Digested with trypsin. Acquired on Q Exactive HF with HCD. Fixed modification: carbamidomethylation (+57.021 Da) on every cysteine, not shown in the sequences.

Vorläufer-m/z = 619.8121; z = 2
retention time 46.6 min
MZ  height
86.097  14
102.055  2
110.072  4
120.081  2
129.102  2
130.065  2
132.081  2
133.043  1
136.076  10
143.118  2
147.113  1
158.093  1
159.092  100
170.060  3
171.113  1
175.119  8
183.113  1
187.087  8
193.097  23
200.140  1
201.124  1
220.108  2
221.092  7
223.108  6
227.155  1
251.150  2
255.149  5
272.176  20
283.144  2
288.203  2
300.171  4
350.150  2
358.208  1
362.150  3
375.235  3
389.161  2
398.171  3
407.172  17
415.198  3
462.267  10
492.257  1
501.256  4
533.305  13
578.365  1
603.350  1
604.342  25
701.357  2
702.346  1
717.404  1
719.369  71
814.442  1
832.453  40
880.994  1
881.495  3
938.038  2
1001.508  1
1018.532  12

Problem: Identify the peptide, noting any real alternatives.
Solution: GYWIDAASSLR, secure

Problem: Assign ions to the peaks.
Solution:
175.119	y1
288.203	y2
375.235	y3
462.267	y4
533.305	y5
604.342	y6
719.369	y7
832.453	y8
1018.532	y9
221.092	b2
407.172	b3
158.093	y1-17
358.208	y3-17
701.357	y7-18
702.346	y7-17
814.442	y8-18
1001.508	y9-17
501.256	y9-17(2+)
389.161	b3-18
193.097	a2
183.113	SL-18 internal
201.124	SL internal
272.176	WI-28 internal
300.171	WI internal
350.150	YW internal
415.198	WID internal
86.097	imm(L/I)
136.076	imm(Y)
159.092	imm(W)